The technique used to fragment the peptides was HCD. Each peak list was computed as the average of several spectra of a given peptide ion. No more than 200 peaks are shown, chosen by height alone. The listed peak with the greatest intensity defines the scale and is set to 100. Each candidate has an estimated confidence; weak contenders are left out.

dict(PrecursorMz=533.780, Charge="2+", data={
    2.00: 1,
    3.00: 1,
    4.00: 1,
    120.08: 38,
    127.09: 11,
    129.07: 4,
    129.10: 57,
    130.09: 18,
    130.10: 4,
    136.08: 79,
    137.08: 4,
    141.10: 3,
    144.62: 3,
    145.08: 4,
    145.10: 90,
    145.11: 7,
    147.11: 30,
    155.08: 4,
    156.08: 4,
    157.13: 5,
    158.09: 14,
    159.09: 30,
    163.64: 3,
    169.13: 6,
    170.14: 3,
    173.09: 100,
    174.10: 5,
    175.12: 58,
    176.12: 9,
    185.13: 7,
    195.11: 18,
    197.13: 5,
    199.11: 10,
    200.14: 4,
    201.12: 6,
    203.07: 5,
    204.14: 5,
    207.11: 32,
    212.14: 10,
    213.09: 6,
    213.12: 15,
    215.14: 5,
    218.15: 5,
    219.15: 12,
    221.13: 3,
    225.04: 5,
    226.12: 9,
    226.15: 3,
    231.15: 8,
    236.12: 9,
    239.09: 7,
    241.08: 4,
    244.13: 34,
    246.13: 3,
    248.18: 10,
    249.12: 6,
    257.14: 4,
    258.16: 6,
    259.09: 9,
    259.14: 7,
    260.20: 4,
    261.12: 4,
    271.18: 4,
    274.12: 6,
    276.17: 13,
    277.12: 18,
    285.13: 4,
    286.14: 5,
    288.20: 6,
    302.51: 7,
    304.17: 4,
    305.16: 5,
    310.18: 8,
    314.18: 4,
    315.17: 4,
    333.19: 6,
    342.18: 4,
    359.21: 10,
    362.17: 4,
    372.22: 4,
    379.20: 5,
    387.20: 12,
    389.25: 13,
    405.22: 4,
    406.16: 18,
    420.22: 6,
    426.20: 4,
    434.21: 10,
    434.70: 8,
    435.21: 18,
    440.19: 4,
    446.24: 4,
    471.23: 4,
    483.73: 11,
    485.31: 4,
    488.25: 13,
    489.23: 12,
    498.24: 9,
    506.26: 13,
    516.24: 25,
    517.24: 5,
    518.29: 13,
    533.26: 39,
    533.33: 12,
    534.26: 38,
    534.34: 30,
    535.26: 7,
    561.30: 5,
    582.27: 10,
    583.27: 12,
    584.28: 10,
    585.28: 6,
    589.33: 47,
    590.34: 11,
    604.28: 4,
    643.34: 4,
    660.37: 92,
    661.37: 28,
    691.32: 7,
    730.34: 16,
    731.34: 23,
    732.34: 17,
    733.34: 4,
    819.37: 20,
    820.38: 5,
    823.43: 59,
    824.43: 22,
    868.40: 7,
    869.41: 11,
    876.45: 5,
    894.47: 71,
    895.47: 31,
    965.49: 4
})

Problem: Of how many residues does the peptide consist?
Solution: The peptide is 10 residues long.

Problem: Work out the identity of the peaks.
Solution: 173.09: b2, 660.37: y6, 145.10: a2, 136.08: imm. Y, 894.47: y8, 823.43: y7, 175.12: y1, 589.33: y5, 244.13: b3, 895.47: y8 isotope, 661.37: y6 isotope, 824.43: y7 isotope, 158.09: y1-NH3, 389.25: y3, 518.29: y4, 590.34: y5 isotope, 226.12: b3-H2O, 176.12: y1 isotope, 288.20: y2, 174.10: b2 isotope, 197.13: internal-TL-H2O, 876.45: y8-H2O, 215.14: internal-TL, 372.22: y3-NH3, 643.34: y6-NH3, 271.18: y2-NH3, 137.08: imm. Y isotope, 155.08: b2-H2O

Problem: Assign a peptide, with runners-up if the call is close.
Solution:
#1 TAAYAAETLR 99%

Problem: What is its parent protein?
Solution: L-cystine transport system permease protein TcyL (tcyL, P0AFT2), residues 99 to 108.